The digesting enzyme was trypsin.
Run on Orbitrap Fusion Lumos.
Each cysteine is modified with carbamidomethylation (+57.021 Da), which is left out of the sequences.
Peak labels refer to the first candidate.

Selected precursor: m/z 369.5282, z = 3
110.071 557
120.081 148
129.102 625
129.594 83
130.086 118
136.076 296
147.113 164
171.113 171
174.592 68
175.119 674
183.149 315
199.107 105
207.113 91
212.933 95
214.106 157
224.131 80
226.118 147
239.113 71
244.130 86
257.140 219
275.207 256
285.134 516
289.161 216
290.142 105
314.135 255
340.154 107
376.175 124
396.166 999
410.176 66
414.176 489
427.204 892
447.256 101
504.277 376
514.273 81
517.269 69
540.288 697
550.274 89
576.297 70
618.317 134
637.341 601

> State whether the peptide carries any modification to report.
Modifications to report: none.

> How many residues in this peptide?
The peptide is 9 residues long.

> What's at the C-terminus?
Residue: arginine (R).

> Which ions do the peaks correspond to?
175.119 y1, 289.161 y2, 517.269 y4, 618.317 y5, 239.113 b2, 376.175 b3, 110.071 imm(H)

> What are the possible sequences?
HTHITLDNR
Confidence: near certain